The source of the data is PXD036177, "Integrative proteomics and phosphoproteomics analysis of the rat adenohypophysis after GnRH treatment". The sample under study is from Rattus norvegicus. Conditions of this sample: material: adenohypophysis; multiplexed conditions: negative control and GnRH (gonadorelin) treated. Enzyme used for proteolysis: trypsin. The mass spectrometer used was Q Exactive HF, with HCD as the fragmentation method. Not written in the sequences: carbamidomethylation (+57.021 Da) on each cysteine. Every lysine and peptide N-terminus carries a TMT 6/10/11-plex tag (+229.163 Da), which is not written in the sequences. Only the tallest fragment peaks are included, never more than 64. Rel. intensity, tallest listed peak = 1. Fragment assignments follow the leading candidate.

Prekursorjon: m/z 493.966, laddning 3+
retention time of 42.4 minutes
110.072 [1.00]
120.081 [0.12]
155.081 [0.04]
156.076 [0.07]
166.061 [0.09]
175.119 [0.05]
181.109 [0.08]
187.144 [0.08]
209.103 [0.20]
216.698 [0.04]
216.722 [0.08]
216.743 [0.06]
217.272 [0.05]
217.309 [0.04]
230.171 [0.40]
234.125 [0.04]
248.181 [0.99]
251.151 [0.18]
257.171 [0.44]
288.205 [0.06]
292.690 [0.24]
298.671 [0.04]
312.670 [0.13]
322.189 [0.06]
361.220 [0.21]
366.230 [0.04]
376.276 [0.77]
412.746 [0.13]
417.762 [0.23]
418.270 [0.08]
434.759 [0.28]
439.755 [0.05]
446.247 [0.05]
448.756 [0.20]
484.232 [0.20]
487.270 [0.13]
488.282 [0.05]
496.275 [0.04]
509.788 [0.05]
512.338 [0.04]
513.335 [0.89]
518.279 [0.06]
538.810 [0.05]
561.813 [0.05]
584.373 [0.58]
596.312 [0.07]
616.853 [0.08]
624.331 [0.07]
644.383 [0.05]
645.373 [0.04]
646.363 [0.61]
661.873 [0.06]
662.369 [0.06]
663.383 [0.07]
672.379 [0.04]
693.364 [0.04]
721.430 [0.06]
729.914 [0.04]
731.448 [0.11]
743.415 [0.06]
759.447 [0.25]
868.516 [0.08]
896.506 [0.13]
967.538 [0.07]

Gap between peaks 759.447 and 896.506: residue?
Gap: 137.059 | Match: histidine (H) | Residue mass: 137.059

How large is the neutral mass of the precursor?
That works out to 1478.876 Da: (m/z − 1.00728) × 3.

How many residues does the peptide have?
The peptide is 9 residues long.

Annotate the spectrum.
110.072  Imm-H
513.335  y2
376.276  y1
646.363  b4
584.373  y3
257.171  y2^2
230.171  intact tag
759.447  b5
292.690  y3^2
417.762  y5^2
361.220  y4^2
448.756  b6^2
209.103  internal-HA
251.151  internal-LH
896.506  b6
731.448  a5
181.109  internal-HA-28
868.516  a6
967.538  b7
721.430  y4
322.189  internal-LHA
439.755  b6-18^2
488.282  precursor-17^3
509.788  y7-18^2

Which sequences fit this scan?
TLSDLHAHK
Reliability: highly likely, 85%
Competing matches: none

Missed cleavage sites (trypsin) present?
The peptide contains none.

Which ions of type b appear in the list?
b4, b5, b6 and b7.